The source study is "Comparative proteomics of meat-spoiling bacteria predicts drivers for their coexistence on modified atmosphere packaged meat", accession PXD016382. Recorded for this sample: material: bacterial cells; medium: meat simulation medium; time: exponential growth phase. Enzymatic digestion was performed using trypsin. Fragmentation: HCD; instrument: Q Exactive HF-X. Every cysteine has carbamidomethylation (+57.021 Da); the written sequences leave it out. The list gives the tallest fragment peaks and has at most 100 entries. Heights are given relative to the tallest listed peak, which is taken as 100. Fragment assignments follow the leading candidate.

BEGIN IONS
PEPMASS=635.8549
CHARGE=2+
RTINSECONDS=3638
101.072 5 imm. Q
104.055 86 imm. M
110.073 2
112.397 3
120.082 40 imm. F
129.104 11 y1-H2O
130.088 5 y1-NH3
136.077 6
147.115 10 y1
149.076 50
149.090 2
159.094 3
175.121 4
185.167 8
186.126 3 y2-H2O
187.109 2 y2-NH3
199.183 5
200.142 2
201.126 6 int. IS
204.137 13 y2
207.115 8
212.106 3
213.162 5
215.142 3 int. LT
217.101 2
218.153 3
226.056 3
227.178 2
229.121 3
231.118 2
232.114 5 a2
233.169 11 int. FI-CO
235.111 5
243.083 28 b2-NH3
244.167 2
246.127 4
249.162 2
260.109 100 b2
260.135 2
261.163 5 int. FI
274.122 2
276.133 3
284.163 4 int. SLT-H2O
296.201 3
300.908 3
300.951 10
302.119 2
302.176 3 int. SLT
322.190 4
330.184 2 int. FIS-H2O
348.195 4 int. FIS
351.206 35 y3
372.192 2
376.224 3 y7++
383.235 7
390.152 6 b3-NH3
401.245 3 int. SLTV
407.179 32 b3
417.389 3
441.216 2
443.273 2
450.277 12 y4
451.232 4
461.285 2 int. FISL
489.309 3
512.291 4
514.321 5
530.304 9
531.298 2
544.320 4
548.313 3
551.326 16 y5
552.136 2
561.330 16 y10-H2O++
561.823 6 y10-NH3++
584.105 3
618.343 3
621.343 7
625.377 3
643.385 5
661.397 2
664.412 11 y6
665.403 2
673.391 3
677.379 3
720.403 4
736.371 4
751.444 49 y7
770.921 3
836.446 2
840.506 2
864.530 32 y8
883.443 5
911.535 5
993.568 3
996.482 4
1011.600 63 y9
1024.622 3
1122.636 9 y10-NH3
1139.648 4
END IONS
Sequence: MQFISLTVFGK
Certainty: 0.99
Other candidates: nothing close
Elemental formula: C60H95N13O15S | Calculated mass: 1269.6791 Da | Mass error: +12.7 ppm | Intensity explained: 70% | Backbone bonds with an ion: 9 of 10 | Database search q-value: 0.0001 | Source protein: MarR family transcriptional regulator (RAK27_04425, A0AAW9JN95) | Position in protein: 86-96 | Measured neutral mass: 1269.695 Da | Residues whose order the peaks leave open: M1-Q2